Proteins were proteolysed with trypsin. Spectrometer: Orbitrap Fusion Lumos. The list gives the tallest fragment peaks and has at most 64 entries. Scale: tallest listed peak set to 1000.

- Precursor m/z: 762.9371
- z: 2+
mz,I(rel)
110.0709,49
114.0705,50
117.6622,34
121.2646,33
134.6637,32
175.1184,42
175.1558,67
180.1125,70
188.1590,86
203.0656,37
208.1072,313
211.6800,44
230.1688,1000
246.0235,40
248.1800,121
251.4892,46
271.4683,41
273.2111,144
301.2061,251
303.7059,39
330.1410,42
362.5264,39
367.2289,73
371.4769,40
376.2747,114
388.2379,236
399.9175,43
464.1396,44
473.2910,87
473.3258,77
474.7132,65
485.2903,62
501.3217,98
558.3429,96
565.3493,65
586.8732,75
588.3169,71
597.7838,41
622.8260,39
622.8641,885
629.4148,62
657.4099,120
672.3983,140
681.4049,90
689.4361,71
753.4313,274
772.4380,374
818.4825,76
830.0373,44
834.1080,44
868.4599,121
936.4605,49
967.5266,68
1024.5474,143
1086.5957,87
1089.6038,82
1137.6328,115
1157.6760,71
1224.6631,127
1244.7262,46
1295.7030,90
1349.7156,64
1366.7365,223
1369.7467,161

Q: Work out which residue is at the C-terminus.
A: Residue: tyrosine (Y).

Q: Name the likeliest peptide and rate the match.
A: (tmt)-ASLGVDK(tmt)DVY
Estimated confidence: almost certain

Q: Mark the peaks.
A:
m/z 230.17: cleaved tag
m/z 273.21: a1
m/z 301.21: b1
m/z 388.24: b2
m/z 473.29: internal DK(tmt)
m/z 473.33: a3
m/z 501.32: b3
m/z 558.34: b4
m/z 565.35: b7^2+
m/z 588.32: internal DK(tmt)D
m/z 622.86: b8^2+
m/z 629.41: a5
m/z 657.41: b5
m/z 672.40: b9^2+
m/z 753.43: y4
m/z 772.44: b6
m/z 868.46: y5
m/z 967.53: y6
m/z 1024.55: y7
m/z 1137.63: y8
m/z 1224.66: y9
m/z 1244.73: b8

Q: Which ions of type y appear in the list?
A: y4, y5, y6, y7, y8 and y9.

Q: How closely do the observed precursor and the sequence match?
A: Theoretical m/z = 762.9373, thus error = -0.3 ppm.

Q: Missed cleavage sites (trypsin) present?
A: The missed-cleavage count is 1, with no cut after K7.

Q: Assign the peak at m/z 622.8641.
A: It is b8^2+ at m/z 622.8641: the first 8 residues (ASLGVDKD), charge 2+.